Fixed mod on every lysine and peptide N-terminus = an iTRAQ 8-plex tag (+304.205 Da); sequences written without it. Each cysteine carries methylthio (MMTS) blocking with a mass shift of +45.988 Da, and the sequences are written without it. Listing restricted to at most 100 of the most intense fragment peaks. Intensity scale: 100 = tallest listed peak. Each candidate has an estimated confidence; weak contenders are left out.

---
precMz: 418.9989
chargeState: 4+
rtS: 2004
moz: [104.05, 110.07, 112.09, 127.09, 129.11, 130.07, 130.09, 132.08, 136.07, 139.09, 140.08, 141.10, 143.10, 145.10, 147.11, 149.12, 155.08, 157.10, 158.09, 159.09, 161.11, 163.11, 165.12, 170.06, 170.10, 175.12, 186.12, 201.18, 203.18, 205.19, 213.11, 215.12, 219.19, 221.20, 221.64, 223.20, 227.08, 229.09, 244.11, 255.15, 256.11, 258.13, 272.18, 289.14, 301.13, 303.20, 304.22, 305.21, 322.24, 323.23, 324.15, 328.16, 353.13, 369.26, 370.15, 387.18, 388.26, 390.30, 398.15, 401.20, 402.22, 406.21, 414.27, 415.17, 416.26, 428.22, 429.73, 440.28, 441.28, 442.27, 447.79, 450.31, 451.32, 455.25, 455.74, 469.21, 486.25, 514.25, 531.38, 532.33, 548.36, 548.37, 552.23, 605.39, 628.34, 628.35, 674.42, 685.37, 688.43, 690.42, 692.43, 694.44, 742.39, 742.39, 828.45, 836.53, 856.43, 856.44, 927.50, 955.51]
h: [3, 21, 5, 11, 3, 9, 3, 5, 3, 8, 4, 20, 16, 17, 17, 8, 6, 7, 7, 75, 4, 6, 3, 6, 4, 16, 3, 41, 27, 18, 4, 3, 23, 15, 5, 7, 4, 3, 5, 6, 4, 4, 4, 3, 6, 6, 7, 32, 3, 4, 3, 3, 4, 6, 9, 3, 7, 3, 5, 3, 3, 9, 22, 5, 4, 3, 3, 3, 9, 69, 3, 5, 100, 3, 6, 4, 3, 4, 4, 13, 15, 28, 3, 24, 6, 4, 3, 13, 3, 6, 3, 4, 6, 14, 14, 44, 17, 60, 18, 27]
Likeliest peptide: HWGGNVLGPK, 0.99
Modifications: only the fixed ones; Formula: C63[13C]14H121N21[15N]2O18; Monoisotopic mass: 1671.9670 Da; Error: -0.3 ppm; From protein: Large ribosomal subunit protein eL8 (RPL7A, P62424); Residues: 236-245; Protein's organism: Homo sapiens; Observed mass: 1671.966 Da; Order not shown by the fragments: none
Interpreted peaks: 110.07 (immonium H), 127.09 (internal GP-28), 155.08 (internal GP), 159.09 (immonium W), 221.64 (b1^2), 229.09 (internal GGN), 244.11 (internal WG), 301.13 (internal WGG), 303.20 (y3^2), 328.16 (internal GGNV), 414.27 (a1), 415.17 (internal WGGN), 442.27 (b1), 451.32 (y1), 548.37 (y2), 605.39 (y3), 628.35 (b2), 685.37 (b3), 742.39 (b4), 828.45 (a5), 856.44 (b5), 927.50 (a6), 955.51 (b6)

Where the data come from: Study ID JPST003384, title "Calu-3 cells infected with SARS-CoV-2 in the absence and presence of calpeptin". The sample originates from Homo sapiens. Proteolysis was carried out with trypsin. Instrument of acquisition: TripleTOF 5600.